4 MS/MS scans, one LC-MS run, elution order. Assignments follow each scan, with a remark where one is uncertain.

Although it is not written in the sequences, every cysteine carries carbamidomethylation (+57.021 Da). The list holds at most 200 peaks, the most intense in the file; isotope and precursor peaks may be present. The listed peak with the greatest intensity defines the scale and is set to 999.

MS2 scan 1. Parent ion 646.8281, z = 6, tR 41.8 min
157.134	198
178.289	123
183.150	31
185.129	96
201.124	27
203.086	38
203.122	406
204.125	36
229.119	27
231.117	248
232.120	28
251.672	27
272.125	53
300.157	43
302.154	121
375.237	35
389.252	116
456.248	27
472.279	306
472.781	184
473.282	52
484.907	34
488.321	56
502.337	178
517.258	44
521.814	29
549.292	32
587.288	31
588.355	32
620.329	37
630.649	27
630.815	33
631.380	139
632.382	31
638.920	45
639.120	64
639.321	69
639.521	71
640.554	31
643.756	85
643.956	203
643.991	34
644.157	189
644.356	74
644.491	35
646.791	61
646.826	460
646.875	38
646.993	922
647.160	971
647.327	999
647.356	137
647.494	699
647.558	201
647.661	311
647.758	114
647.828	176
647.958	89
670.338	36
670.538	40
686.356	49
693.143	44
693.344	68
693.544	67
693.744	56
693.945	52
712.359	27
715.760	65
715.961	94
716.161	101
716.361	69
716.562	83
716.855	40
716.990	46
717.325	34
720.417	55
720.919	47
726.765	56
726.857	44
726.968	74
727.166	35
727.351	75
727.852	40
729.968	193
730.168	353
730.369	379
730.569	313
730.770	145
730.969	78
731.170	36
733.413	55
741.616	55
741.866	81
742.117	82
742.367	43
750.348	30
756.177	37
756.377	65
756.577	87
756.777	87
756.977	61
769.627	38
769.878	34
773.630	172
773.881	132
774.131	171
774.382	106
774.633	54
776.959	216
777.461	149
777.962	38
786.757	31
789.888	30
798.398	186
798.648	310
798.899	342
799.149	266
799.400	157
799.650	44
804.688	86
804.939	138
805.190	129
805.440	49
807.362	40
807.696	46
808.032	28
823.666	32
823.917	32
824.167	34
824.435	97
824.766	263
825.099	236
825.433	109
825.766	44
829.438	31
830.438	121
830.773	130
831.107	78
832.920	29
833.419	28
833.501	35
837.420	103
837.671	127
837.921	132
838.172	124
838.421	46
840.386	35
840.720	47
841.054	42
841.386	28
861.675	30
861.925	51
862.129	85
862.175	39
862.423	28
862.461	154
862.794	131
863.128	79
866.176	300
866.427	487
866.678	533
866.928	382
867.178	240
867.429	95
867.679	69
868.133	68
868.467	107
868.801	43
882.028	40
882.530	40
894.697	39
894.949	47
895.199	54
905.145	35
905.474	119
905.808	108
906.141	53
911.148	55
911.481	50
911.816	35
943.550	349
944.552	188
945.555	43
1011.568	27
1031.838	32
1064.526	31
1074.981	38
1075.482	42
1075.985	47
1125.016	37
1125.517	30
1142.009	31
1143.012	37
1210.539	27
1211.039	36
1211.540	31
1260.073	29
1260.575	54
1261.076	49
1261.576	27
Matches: {"VMALDGVVQTTERDEFIYHEMMTHVPLLAHGHAK": 0.60, "something unlisted": 0.40}
Identified fragments: y2-NH3 (201.124), a2 (203.122), a2 iso1 (204.125), b2 (231.117), b2 iso1 (232.120), b3 (302.154), y9^2+ (472.279), y9^2+ iso1 (472.781), y9^2+ iso2 (473.282), y10^2+ (521.814), y5 (549.292), b6 (587.288), y6 (620.329), parent-NH3^6+ (643.991), parent^6+ (646.826), parent^6+ iso1 (646.993), parent^6+ iso2 (647.160), parent^6+ iso3 (647.327), b7 (686.356), y7 (733.413), y9 (943.550), y9 iso1 (944.552), y9 iso2 (945.555)

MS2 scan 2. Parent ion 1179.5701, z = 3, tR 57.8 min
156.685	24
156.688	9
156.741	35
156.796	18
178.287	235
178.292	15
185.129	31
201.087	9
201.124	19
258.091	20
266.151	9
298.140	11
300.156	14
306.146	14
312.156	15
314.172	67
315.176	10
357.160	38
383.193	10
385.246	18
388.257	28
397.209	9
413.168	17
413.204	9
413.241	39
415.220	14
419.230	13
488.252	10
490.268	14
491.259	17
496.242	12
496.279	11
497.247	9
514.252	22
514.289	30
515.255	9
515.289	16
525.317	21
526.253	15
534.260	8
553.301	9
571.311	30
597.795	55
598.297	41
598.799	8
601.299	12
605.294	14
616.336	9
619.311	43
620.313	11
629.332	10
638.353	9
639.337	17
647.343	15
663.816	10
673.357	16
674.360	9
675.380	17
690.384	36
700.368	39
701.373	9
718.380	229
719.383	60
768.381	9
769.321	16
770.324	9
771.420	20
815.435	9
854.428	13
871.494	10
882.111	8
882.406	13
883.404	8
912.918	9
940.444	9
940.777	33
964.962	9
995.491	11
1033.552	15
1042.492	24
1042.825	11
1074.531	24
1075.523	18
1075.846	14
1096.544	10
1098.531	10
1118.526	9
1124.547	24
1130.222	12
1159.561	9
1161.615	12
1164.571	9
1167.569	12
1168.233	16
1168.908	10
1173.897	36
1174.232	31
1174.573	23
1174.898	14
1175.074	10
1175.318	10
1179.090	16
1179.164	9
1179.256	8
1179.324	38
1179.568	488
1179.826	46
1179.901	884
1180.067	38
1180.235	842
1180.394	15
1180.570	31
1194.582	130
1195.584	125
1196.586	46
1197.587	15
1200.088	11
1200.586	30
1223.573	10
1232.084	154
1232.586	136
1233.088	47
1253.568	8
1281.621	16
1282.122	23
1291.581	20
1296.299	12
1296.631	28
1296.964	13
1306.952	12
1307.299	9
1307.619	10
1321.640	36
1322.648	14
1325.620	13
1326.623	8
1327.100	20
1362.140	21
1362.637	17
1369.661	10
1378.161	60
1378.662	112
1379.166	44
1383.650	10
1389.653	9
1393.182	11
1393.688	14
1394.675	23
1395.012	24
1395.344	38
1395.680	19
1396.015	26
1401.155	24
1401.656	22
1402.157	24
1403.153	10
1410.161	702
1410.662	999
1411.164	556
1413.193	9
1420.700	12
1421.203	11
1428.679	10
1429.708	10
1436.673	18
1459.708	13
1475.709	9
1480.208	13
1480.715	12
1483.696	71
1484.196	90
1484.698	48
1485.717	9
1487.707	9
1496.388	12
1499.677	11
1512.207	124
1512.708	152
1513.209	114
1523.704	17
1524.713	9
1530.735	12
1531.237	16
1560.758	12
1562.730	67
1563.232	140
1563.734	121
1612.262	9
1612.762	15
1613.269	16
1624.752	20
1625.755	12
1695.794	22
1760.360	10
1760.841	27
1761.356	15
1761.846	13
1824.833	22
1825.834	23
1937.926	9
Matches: {"LAEVTGFPCVPAEDLIEATSDCGAYVM(ox)VHGALK": 0.99}
Molecular formula: C154H242N38O51S3
Theoretical neutral mass: 3535.6673 Da
Precursor mass error: +6.0 ppm
Organism: Escherichia coli
Identified fragments: b2 (185.129), int(AE) (201.087), int(VT) (201.124), int(PC) (258.091), int(PAE) (298.140), int(AEV) (300.156), int(TGF) (306.146), b3 (314.172), b3 iso1 (315.176), int(PCV) (357.160), a4 (385.246), y4 (388.257), int(VPAE) (397.209), int(PAED) (413.168), b4 (413.241), int(IEAT) (415.220), b5-H2O (496.279), b5 (514.289), b5 iso1 (515.289), y5 (525.317), int(PAEDL) (526.253), b6-H2O (553.301), b6 (571.311), int(PAEDLI) (639.337), a7 (690.384), b7-H2O (700.368), b7-H2O iso1 (701.373), b7 (718.380), b7 iso1 (719.383), y7 (771.420), b8 (815.435), y17^2+ (912.918), y9 (1033.552), b10 (1074.531), y11 (1161.615), parent-NH3^3+ (1173.897), parent-NH3^3+ iso1 (1174.232), parent-NH3^3+ iso2 (1174.573), parent-NH3^3+ iso3 (1174.898), parent^3+ (1179.568), parent^3+ iso1 (1179.901), parent^3+ iso2 (1180.235), parent^3+ iso3 (1180.570), y23-CH4SO^2+ (1200.088), y23-CH4SO^2+ iso1 (1200.586), y23-NH3^2+ (1223.573), y23^2+ (1232.084), y23^2+ iso1 (1232.586), y23^2+ iso2 (1233.088), y24^2+ (1281.621), y24^2+ iso1 (1282.122), y12 (1321.640), y12 iso1 (1322.648), y26-CH4SO^2+ (1378.161), y26-CH4SO^2+ iso1 (1378.662), y26-CH4SO^2+ iso2 (1379.166), y26-H2O^2+ (1401.155), y26-H2O^2+ iso1 (1401.656), y26-H2O^2+ iso2 (1402.157), y26^2+ (1410.161), y26^2+ iso1 (1410.662), y26^2+ iso2 (1411.164), y13 (1436.673), y14-CH4SO (1459.708), y28-CH4SO^2+ (1480.208), y28-CH4SO^2+ iso1 (1480.715), y27^2+ (1483.696), y27^2+ iso1 (1484.196), y27^2+ iso2 (1484.698), y28^2+ (1512.207), y28^2+ iso1 (1512.708), y28^2+ iso2 (1513.209), y14 (1523.704), y14 iso1 (1524.713), y29-CH4SO^2+ (1530.735), y29-CH4SO^2+ iso1 (1531.237), y15-CH4SO (1560.758), y29^2+ (1562.730), y29^2+ iso1 (1563.232), y29^2+ iso2 (1563.734), y30^2+ (1612.262), y30^2+ iso1 (1612.762), y30^2+ iso2 (1613.269), y15 (1624.752), y15 iso1 (1625.755), y16 (1695.794), y17-CH4SO (1760.841), y17-CH4SO iso1 (1761.846), y17 (1824.833), y17 iso1 (1825.834), y18 (1937.926)

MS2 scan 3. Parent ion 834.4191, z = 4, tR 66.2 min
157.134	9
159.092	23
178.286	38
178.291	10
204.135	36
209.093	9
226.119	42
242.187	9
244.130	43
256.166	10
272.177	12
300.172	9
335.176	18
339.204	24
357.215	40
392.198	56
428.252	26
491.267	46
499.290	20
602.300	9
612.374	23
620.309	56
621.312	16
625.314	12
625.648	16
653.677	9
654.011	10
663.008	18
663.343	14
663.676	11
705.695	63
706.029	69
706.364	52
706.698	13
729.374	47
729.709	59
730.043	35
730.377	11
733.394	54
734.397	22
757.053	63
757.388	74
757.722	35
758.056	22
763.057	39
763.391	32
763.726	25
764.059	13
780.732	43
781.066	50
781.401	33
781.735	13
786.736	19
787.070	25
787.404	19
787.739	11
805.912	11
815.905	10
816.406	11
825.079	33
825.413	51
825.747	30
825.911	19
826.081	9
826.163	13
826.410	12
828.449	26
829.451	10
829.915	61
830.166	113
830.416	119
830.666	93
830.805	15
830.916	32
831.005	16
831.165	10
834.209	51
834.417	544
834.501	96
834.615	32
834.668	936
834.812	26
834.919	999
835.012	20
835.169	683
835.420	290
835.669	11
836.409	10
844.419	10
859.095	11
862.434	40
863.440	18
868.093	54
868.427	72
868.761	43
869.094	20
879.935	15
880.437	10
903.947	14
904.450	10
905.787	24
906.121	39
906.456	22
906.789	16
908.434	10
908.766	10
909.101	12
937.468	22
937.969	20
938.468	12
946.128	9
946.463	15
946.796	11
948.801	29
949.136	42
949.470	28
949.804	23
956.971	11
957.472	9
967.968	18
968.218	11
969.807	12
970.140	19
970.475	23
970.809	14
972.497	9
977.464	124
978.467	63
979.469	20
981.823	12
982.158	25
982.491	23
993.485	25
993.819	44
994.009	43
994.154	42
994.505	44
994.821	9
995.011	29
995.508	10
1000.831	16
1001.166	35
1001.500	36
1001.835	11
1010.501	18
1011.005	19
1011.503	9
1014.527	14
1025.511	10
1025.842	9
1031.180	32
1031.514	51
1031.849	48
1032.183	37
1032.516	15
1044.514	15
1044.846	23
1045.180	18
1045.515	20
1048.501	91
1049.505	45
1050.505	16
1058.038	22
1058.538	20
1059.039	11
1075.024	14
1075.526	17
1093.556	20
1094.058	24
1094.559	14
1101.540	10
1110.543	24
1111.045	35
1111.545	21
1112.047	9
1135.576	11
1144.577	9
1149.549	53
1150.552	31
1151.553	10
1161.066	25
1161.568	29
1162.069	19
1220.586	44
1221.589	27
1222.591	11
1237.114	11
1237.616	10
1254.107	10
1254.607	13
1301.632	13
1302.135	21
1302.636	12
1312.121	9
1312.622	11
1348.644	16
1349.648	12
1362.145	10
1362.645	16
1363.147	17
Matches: {"DKLAAITDWTAENVHHAIQATADELEVGMGK": 0.99}
Molecular formula: C144H228N40O49S
Theoretical neutral mass: 3333.6300 Da
Precursor mass error: +5.2 ppm
Organism: Escherichia coli
Identified fragments: imm. W (159.092), y2 (204.135), b2-H2O (226.119), int(KL) (242.187), b2 (244.130), int(LAA) (256.166), y3 (335.176), b3-H2O (339.204), b3 (357.215), y4 (392.198), b4 (428.252), y5 (491.267), b5 (499.290), y6-H2O (602.300), b6 (612.374), y6 (620.309), y6 iso1 (621.312), b17^3+ (625.314), b17^3+ iso1 (625.648), b18^3+ (663.008), b18^3+ iso1 (663.343), b18^3+ iso2 (663.676), b19^3+ (705.695), b19^3+ iso1 (706.029), b19^3+ iso2 (706.364), b19^3+ iso3 (706.698), b20^3+ (729.374), b20^3+ iso1 (729.709), b20^3+ iso2 (730.043), b20^3+ iso3 (730.377), y7 (733.394), y7 iso1 (734.397), b21^3+ (763.057), b21^3+ iso1 (763.391), b21^3+ iso2 (763.726), b21^3+ iso3 (764.059), b22^3+ (786.736), b22^3+ iso1 (787.070), b22^3+ iso2 (787.404), b22^3+ iso3 (787.739), b23^3+ (825.079), b23^3+ iso1 (825.413), b23^3+ iso2 (825.747), b23^3+ iso3 (826.081), b8 (828.449), b8 iso1 (829.451), parent-H2O^4+ (829.915), parent-NH3^4+ (830.166), parent-NH3^4+ iso1 (830.416), parent-NH3^4+ iso2 (830.666), parent-NH3^4+ iso3 (830.916), parent^4+ (834.417), parent^4+ iso1 (834.668), parent^4+ iso2 (834.919), parent^4+ iso3 (835.169), y23^3+ (836.409), y8-H2O (844.419), y8 (862.434), y8 iso1 (863.440), b24^3+ (868.093), b24^3+ iso1 (868.427), b24^3+ iso2 (868.761), b24^3+ iso3 (869.094), y17^2+ (903.947), y17^2+ iso1 (904.450), b25^3+ (905.787), b25^3+ iso1 (906.121), b25^3+ iso2 (906.456), b25^3+ iso3 (906.789), y25^3+ (908.434), y25^3+ iso1 (908.766), y25^3+ iso2 (909.101), b17^2+ (937.468), b17^2+ iso1 (937.969), b17^2+ iso2 (938.468), y26^3+ (946.128), y26^3+ iso1 (946.463), y26^3+ iso2 (946.796), b26^3+ (948.801), b26^3+ iso1 (949.136), b26^3+ iso2 (949.470), b26^3+ iso3 (949.804), y27^3+ (969.807), y27^3+ iso1 (970.140), y27^3+ iso2 (970.475), y27^3+ iso3 (970.809), y9 (977.464), y9 iso1 (978.467), y9 iso2 (979.469), b27^3+ (981.823), b27^3+ iso1 (982.158), b27^3+ iso2 (982.491), y28^3+ (993.485), y28^3+ iso1 (993.819), b18^2+ (994.009), y28^3+ iso2 (994.154), b18^2+ iso1 (994.505), b18^2+ iso2 (995.011), b18^2+ iso3 (995.508), b28^3+ (1000.831), b28^3+ iso1 (1001.166), b28^3+ iso2 (1001.500), b28^3+ iso3 (1001.835), y19^2+ (1010.501), y19^2+ iso1 (1011.005), y19^2+ iso2 (1011.503), b9 (1014.527), y29^3+ (1031.180), y29^3+ iso1 (1031.514), y29^3+ iso2 (1031.849), y29^3+ iso3 (1032.183), b29^3+ (1044.514), b29^3+ iso1 (1044.846), b29^3+ iso2 (1045.180), b29^3+ iso3 (1045.515), y10 (1048.501), y10 iso1 (1049.505), y10 iso2 (1050.505), b19^2+ (1058.038), b19^2+ iso1 (1058.538), b19^2+ iso2 (1059.039), y20^2+ (1075.024), y20^2+ iso1 (1075.526), b20^2+ (1093.556), b20^2+ iso1 (1094.058), b20^2+ iso2 (1094.559), y21-H2O^2+ (1101.540), y21^2+ (1110.543), y21^2+ iso1 (1111.045), y21^2+ iso2 (1111.545), y21^2+ iso3 (1112.047), b21-NH3^2+ (1135.576), y11 (1149.549), y11 iso1 (1150.552), y11 iso2 (1151.553), y22^2+ (1161.066), y22^2+ iso1 (1161.568), y22^2+ iso2 (1162.069), y12 (1220.586), y12 iso1 (1221.589), y12 iso2 (1222.591), b23^2+ (1237.114), b23^2+ iso1 (1237.616), y23^2+ (1254.107), y23^2+ iso1 (1254.607), b24^2+ (1301.632), b24^2+ iso1 (1302.135), b24^2+ iso2 (1302.636), y13 (1348.644), y13 iso1 (1349.648), y25^2+ (1362.145), y25^2+ iso1 (1362.645), y25^2+ iso2 (1363.147)

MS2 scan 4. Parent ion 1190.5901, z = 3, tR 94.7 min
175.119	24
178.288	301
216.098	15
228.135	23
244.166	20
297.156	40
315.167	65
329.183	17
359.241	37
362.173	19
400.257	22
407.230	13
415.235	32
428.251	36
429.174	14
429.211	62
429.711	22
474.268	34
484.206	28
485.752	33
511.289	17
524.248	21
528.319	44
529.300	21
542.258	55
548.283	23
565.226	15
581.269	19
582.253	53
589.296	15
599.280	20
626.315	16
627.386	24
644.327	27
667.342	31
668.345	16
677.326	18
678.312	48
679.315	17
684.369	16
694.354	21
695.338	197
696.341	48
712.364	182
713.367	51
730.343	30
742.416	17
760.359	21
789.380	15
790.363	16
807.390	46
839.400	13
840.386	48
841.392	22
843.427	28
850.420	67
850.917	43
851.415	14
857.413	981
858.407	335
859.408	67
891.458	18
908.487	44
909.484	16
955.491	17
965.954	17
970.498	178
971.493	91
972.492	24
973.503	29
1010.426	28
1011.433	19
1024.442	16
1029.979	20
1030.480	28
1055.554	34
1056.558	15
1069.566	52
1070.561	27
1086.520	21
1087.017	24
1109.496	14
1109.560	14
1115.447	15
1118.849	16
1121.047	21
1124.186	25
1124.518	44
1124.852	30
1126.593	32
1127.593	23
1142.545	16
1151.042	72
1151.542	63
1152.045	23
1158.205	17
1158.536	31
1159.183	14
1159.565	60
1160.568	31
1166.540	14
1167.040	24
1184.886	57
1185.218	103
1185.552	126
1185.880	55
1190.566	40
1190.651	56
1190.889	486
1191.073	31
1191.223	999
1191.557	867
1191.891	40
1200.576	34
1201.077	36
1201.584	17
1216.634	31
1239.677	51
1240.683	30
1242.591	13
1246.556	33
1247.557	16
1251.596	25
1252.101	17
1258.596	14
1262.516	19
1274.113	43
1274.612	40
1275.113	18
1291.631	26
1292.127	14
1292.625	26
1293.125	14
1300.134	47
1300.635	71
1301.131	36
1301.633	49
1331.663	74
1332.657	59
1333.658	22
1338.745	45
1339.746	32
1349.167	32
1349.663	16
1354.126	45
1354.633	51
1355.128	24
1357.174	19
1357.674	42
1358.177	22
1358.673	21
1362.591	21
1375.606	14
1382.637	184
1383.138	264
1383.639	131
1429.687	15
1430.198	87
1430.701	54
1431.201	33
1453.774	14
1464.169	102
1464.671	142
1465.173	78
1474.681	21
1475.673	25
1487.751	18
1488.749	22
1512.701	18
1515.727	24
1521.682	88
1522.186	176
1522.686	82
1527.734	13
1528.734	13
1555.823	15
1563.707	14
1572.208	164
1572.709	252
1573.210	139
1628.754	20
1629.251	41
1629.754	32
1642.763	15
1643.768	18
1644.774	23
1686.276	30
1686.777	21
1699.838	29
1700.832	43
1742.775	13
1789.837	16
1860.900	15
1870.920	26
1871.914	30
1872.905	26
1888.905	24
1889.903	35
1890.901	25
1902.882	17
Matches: {"EANNLGIPVFAIVDTNSDPDGVDFVIPGNDDAIR": 0.99}
Molecular formula: C156H241N41O55
Theoretical neutral mass: 3568.7322 Da
Precursor mass error: +4.6 ppm
Organism: Escherichia coli
Identified fragments: y1 (175.119), int(TN) (216.098), int(NL) (228.135), y3 (359.241), int(VDF) (362.173), int(PVFA) (415.235), b4 (429.174), y8^2+ (429.211), y8^2+ iso1 (429.711), y4 (474.268), int(PDGVD) (484.206), y9^2+ (485.752), b5-H2O (524.248), int(PVFAI) (528.319), b5 (542.258), b6-H2O (581.269), b6-NH3 (582.253), y5 (589.296), b6 (599.280), int(PVFAIV) (627.386), a7 (684.369), b7-H2O (694.354), b7-NH3 (695.338), b7-NH3 iso1 (696.341), b7 (712.364), b7 iso1 (713.367), y7 (760.359), y8-H2O (839.400), y8-NH3 (840.386), y8-NH3 iso1 (841.392), y16^2+ (850.420), y16^2+ iso1 (850.917), y16^2+ iso2 (851.415), y8 (857.413), b9-NH3 (891.458), b9 (908.487), b9 iso1 (909.484), y9 (970.498), y9 iso1 (971.493), y9 iso2 (972.492), y9 iso3 (973.503), b10 (1055.554), b10 iso1 (1056.558), y10 (1069.566), y10 iso1 (1070.561), b11-NH3 (1109.560), b11 (1126.593), b11 iso1 (1127.593), y11 (1216.634), b12 (1239.677), b12 iso1 (1240.683), y12 (1331.663), y12 iso1 (1332.657), y12 iso2 (1333.658), b13 (1338.745), b13 iso1 (1339.746), y27^2+ (1429.687), b14 (1453.774), y14 (1487.751), y14 iso1 (1488.749), y16 (1699.838), y16 iso1 (1700.832), b18 (1870.920), b18 iso1 (1871.914), b18 iso2 (1872.905)

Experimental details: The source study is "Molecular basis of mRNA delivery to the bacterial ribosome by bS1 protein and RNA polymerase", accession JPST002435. Sample species: Escherichia coli. The study examines how the 30S ribosomal subunit is recruited to mRNAs by ribosomal protein bS1 and RNA polymerase, combining cryo-EM, single-molecule fluorescence and whole-cell cross-linking mass spectrometry. These runs are peptide size-exclusion fractions of one cross-linked E. coli sample enriched by RNA polymerase (RpoB) pull-down, each injected once or twice. Sample details: fraction: peptide SEC fraction 5. Digest: trypsin. Instrument and fragmentation method: Orbitrap Fusion Lumos, HCD.